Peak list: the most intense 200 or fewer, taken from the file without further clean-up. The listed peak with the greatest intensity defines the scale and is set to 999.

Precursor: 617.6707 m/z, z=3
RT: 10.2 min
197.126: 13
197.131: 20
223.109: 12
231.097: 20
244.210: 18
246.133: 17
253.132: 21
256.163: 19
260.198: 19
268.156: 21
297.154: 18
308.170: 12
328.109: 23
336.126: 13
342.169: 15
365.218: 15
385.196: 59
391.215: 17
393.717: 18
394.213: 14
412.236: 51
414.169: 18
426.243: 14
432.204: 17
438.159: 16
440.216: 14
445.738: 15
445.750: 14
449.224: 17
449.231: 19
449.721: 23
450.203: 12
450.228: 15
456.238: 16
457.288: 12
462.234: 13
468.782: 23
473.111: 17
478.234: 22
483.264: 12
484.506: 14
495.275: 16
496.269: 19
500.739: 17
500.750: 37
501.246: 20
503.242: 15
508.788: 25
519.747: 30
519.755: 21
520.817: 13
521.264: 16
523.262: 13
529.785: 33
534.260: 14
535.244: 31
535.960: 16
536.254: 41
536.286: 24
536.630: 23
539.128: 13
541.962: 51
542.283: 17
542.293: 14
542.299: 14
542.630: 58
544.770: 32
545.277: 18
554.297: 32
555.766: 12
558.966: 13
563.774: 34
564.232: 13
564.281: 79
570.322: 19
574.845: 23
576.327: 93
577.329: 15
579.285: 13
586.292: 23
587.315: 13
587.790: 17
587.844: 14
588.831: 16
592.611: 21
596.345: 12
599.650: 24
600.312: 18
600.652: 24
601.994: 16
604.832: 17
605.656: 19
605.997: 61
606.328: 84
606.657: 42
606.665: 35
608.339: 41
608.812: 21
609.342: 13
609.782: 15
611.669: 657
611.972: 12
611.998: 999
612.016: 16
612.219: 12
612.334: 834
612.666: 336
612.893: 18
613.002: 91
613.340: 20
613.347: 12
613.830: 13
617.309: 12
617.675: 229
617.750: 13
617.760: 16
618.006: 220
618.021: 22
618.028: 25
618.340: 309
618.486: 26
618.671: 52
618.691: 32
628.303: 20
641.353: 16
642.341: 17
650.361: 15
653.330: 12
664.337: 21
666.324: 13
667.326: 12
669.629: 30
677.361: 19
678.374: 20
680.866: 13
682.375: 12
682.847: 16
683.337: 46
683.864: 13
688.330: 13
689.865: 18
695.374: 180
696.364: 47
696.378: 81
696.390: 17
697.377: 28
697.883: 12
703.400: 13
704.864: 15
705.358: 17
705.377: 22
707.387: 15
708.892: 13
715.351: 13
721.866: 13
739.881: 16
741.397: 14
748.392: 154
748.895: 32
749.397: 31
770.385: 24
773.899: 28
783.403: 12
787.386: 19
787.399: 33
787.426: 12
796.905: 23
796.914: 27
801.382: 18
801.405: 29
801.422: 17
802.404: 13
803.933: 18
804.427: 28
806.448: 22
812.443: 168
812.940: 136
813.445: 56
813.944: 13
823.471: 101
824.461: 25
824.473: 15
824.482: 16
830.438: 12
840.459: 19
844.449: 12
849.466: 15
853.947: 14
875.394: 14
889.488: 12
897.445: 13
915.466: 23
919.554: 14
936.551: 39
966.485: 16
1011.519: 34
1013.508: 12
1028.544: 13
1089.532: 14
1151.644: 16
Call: QVKSQESQIKSYGQLK - high
Modifications: none; Precursor mass error: +0.3 ppm; Matched intensity: 66%; Bonds covered: 9 of 15; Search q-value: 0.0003; Order not fixed by the main ion series: Q1-V2, S4-E6, Y12-Q14, L15-K16
Peak labels:
y2 260.20
b6-17^2 342.17
b7-18^2 385.20
y7^2 412.24
b8-18^2 449.22
b8-17^2 449.72
internal YGQL 462.23
y8^2 468.78
y14^3 541.96
y14^3 iso1 542.29
y14^3 iso1 542.30
b5-17 554.30
y10^2 576.33
y5 608.34
y5 iso1 609.34
parent-18^3 611.67
parent-17^3 612.00
parent-17^3 iso1 612.33
parent-17^3 iso2 612.67
parent-17^3 iso3 613.00
b11-17^2 613.83
parent^3 617.68
parent^3 iso1 618.01
parent^3 iso2 618.34
parent^3 iso3 618.67
y6-18 677.36
b6-17 683.34
y6 695.37
y12-17^2 696.36
y6 iso1 696.38
y6 iso2 697.38
y13-17^2 739.88
y13^2 748.39
y13^2 iso1 748.90
y13^2 iso2 749.40
b7 787.40
y14-17^2 803.93
y7-17 806.45
y14^2 812.44
y14^2 iso1 812.94
y14^2 iso2 813.45
y14^2 iso3 813.94
y7 823.47
y7 iso1 824.47
y7 iso1 824.48
b15-17^2 844.45
b8-18 897.45
b8 915.47
y8 936.55
b9-17 1011.52
b9 1028.54
y10 1151.64

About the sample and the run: Taxon: Mus musculus. The sample: material: muscle; extract: endogenous peptide extract. A protease was not used on the sample before the peptides were measured. Instrument for these spectra: timsTOF HT.